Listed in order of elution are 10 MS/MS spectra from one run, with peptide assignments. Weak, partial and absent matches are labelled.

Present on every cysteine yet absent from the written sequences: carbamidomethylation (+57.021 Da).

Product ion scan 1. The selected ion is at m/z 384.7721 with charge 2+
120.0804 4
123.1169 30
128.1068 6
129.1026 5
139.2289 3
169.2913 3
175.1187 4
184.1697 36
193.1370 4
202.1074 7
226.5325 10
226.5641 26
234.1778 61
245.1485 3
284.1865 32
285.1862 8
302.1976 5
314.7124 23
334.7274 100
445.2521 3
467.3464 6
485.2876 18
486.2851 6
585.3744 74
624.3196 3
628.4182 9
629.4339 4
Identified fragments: nothing assigned
Best hit: none found

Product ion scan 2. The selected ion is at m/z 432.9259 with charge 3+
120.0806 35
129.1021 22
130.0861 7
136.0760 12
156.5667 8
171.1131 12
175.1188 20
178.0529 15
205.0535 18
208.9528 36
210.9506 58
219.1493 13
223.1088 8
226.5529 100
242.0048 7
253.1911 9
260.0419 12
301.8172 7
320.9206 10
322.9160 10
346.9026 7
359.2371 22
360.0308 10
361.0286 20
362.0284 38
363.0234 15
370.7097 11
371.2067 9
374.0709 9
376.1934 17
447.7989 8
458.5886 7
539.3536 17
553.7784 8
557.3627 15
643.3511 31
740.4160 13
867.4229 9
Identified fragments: nothing assigned
Best hit: unassigned

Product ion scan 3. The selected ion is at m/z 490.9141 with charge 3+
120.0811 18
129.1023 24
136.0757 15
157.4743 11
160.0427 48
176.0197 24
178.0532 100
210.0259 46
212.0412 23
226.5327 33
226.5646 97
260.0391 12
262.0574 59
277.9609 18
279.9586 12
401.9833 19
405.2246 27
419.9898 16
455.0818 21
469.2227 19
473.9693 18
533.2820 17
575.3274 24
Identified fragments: imm(F) at 120.0811, b3+ at 405.2246, y3+ at 469.2227, b4+ at 533.2820, y5-CH4SO+ at 575.3274
Best hit: RTFQNGQAVFM[+15.9949]R (probable, 90%)
Elemental formula: C63H99N21O18S
Precursor mass error: +0.5 ppm
Matched intensity: 15%

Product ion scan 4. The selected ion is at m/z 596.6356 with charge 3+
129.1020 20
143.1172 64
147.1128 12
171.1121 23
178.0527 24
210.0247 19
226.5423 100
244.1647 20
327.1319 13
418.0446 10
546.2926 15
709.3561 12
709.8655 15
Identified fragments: y1-H2O+ at 129.1020, a2+ at 143.1172, y1+ at 147.1128, b2+ at 171.1121, internal PND at 327.1319, y10++ at 546.2926, y13++ at 709.3561
Best hit: AVEAPNDPNHPDLASIK (probable, 90%)
Elemental formula: C77H122N22O27
Precursor mass error: -0.0 ppm
Matched intensity: 46%

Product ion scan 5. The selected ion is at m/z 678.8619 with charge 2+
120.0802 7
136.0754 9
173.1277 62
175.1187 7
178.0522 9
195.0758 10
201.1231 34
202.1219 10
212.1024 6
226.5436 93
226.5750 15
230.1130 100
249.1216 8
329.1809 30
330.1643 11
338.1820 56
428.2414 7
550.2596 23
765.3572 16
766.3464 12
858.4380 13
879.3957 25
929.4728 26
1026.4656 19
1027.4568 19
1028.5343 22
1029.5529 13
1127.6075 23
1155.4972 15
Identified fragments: imm(Y) at 136.0754, y1+ at 175.1187, a3+ at 202.1219, b3-H2O+ at 212.1024, b3+ at 230.1130, y2+ at 338.1820, y9+ at 1127.6075
Best hit: ASADLLTLAYYR (unlikely, 30%)

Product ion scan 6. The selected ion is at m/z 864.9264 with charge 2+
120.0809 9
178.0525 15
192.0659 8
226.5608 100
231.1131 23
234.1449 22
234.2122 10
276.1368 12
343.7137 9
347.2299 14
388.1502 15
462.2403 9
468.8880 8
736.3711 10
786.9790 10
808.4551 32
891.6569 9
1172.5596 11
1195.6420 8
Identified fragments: imm(F) at 120.0809, y2+ at 234.1449, b2+ at 276.1368, y3+ at 347.2299, b3-NH3+ at 388.1502, y8+ at 808.4551, y12+ at 1195.6420
Best hit: QFEESNSVGSGFIISK (probable, 90%)
Elemental formula: C76H117N19O27
Precursor mass error: +0.9 ppm
Matched intensity: 34%

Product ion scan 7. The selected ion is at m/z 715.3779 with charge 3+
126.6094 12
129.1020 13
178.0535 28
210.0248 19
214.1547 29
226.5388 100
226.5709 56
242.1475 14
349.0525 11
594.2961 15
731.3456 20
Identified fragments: y1-H2O+ at 129.1020, a2+ at 214.1547, b2+ at 242.1475, y5+ at 594.2961, y6+ at 731.3456
Best hit: QIALNAGYDGAIIIHNVM[+15.9949]SK (possible, 60%)

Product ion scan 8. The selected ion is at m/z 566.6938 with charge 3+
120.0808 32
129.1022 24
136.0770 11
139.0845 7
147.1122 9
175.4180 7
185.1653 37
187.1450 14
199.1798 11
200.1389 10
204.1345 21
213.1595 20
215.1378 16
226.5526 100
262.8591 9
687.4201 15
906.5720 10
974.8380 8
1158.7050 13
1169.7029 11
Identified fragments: y1-H2O+ at 129.1022, imm(Y) at 136.0770, y1+ at 147.1122, a2+ at 185.1653, y2+ at 204.1345, b2+ at 213.1595, y11+ at 1158.7050
Best hit: VLITIYAARPGILIGK (probable, 90%)
Elemental formula: C81H140N20O19
Precursor mass error: -0.5 ppm
Matched intensity: 35%

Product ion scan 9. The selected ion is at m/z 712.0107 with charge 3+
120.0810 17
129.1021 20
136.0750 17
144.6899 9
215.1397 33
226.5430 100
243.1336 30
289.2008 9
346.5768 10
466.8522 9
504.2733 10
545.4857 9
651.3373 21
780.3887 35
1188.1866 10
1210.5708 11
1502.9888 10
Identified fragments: imm(F) at 120.0810, imm(Y) at 136.0750, a2+ at 215.1397, b2+ at 243.1336, y4+ at 504.2733, y5+ at 651.3373, y6+ at 780.3887
Best hit: LEAYFKDMQDIEFTVER (probable, 90%)
Elemental formula: C96H144N22O31S
Precursor mass error: +0.7 ppm
Matched intensity: 45%

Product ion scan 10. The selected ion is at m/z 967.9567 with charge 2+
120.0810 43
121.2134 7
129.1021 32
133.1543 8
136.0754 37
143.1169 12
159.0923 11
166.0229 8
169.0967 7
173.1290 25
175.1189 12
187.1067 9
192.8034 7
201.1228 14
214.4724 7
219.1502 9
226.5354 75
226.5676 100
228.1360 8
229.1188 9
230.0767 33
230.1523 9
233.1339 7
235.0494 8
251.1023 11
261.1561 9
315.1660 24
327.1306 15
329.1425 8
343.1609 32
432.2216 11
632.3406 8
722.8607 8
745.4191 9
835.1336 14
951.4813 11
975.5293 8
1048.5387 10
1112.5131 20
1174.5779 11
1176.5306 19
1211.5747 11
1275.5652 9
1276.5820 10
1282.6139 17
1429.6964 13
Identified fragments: imm(F) at 120.0810, y1-H2O+ at 129.1021, b3+ at 230.0767, a4+ at 315.1660, b4+ at 343.1609, y10-CH4SO+ at 1112.5131, y10+ at 1176.5306, y11-CH4SO+ at 1211.5747, y11+ at 1275.5652, y12-CH4SO+ at 1282.6139
Best hit: DGGIVFAVGFM[+15.9949]M[+15.9949]TDALMK (unlikely, 20%); DGGIVFAVGFMM[+15.9949]TDALM[+15.9949]K (unlikely, 20%); DGGIVFAVGFM[+15.9949]MTDALM[+15.9949]K (unlikely, 20%)
Localization is not certain.

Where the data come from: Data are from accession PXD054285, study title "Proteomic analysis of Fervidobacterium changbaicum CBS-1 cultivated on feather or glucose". Taxon: Fervidobacterium changbaicum. Proteolysis: trypsin. Acquisition instrument: Orbitrap Exploris 480.